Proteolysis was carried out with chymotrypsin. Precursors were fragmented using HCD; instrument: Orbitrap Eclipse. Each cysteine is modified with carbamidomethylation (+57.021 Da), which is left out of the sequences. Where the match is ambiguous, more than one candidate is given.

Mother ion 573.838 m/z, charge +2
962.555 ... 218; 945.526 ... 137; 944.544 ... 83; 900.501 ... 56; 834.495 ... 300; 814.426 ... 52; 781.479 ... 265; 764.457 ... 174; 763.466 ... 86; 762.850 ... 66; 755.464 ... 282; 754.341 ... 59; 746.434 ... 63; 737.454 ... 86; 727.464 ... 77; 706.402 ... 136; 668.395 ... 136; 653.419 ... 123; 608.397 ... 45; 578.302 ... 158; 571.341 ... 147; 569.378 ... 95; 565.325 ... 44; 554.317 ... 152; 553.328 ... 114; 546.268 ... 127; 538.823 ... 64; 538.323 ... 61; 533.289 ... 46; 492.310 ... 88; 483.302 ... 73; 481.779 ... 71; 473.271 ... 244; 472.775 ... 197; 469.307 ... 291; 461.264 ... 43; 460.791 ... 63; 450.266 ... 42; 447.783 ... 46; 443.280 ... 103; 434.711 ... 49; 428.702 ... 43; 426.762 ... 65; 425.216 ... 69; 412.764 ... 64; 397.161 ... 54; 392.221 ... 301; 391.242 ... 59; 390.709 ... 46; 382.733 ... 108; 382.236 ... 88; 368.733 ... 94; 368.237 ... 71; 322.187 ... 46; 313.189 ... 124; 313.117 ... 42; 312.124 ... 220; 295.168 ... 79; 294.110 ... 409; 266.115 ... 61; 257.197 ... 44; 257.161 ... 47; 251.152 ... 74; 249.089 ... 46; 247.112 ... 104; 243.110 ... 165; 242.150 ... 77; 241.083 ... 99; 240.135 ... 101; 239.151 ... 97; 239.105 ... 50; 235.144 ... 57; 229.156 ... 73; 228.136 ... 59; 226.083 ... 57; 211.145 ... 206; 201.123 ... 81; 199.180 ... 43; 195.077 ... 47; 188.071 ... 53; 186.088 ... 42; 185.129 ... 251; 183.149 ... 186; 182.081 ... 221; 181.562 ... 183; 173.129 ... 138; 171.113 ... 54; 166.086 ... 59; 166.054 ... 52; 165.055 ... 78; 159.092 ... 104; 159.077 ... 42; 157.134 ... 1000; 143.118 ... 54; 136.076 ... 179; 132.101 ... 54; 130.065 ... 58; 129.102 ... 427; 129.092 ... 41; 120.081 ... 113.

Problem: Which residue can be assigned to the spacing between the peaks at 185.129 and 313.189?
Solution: The residue mass of glutamine (Q) is 128.059, which matches the gap of 128.060.

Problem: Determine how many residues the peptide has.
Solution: It contains 9 residues.

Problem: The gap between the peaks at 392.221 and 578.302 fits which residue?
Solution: A gap of 186.081 fits tryptophan (W), residue mass 186.079.

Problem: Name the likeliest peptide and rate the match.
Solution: AIQKKWPLY - confident, 99%

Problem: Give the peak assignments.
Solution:
- y1, 182.081
- y2, 295.168
- y3, 392.221
- y4, 578.302
- y5, 706.402
- y6, 834.495
- y7, 962.555
- y7++, 481.779
- y8++, 538.323
- b2, 185.129
- b3, 313.189
- b5, 569.378
- b6, 755.464
- b7++, 426.762
- b8++, 483.302
- y7-NH3, 945.526
- y7-NH3++, 473.271
- b6-H2O, 737.454
- a2, 157.134
- a6, 727.464
- prec-NH3++, 565.325
- KKW internal, 443.280
- QKKW internal, 571.341
- immonium Y, 136.076
- immonium W, 159.092
- y8++ isotope, 538.823